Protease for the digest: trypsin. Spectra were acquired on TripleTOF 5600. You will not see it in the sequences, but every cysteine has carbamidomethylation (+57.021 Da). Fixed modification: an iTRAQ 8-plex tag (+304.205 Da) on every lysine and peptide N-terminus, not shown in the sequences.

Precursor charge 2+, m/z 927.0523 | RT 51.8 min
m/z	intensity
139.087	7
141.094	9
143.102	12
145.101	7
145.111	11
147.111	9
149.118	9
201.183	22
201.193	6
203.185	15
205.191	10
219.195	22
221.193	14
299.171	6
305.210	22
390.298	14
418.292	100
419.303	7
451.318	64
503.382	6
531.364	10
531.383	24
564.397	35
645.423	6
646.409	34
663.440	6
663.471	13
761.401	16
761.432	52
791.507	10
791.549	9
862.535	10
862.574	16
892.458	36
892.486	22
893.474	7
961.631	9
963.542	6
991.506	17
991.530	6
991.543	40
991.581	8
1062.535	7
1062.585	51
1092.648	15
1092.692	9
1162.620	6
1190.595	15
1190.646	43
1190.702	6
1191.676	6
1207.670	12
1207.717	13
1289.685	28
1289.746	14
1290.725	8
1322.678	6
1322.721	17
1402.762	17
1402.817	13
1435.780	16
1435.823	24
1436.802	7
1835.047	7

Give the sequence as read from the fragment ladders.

Given a precursor m/z of 927.0523 and a charge of 2+, the neutral mass equals 1852.090 Da.

The y series is read from the C-terminus and starts from water plus a proton (19.018):
y1 451.318: +432.300 = K(+304.21)
y2 564.397: +113.079 = L/I
y3 663.471: +99.074 = V
y5 862.574: +199.103 = a gap (could be A + Q, in either order)
y6 961.631: +99.057 = V
y8 1207.717: +246.086 = a gap (could be D + M, or M(+15.99) + V, in either order)
y10 1435.823: +228.106 = a gap (could be D + L/I, or E + V, or M + P, in either order)
From the last y ion to the intact peptide (MH+): 417.27 = L/I with the terminal +304.21

b-ion ladder, read starting at the N-terminus, from a single proton (1.007):
b1 418.292: +417.285 = L/I with the terminal +304.21
b2 531.383: +113.091 = L/I
b3 646.409: +115.026 = D
b4 761.432: +115.023 = D
b5 892.486: +131.054 = M
b6 991.543: +99.057 = V
b7 1062.585: +71.042 = A
b8 1190.646: +128.061 = Q
b10 1402.817: +212.171 = a gap (could be L/I + V, in either order)
Final b -> MH+ less water: 432.27 = K(+304.21)

This spectrum was matched to LIDDMVAQVLK, which has a computed mass of 1852.095 Da. The steps do not tell L from I, so the letters chosen there are not shown by the ladders.

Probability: 0.99
Assignments:
418.292 b1
451.318 y1
761.432 b4
1062.585 b7
1190.646 b8
991.543 b6
564.397 y2
646.409 b3
1289.685 b9
531.383 b2
1435.823 y10
892.486 b5
1322.721 y9
862.574 y5
390.298 a1
663.471 y3
1207.717 y8
1402.817 b10
961.631 y6
1092.692 y7
503.382 a2
299.171 internal VAQ